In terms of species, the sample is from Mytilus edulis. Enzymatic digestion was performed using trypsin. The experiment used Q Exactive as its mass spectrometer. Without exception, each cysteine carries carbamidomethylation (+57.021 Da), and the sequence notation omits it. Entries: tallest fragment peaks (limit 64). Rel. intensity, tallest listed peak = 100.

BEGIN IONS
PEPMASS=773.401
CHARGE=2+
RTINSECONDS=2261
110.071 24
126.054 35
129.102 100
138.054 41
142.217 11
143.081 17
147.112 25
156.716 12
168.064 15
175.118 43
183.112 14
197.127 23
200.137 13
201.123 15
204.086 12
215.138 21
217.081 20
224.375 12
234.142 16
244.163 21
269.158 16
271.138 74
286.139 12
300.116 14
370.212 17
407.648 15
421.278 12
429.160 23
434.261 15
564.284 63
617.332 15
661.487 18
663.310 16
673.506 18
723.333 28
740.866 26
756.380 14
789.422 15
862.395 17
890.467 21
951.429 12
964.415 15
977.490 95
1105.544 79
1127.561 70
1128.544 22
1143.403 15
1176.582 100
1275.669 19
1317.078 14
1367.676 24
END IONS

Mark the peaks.
143.081 b2; 175.118 y1; 271.138 b3; 370.212 b4; 617.332 y7; 789.422 y9; 890.467 y10; 977.490 y11; 1105.544 y12; 1176.582 y13; 1275.669 y14

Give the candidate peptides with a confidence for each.
1) AAQVAQSTATAAATAGR: 0.99

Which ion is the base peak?
The peak at m/z 1176.582 belongs to y13, i.e. the last 13 residues (AQSTATAAATAGR), charge 1+.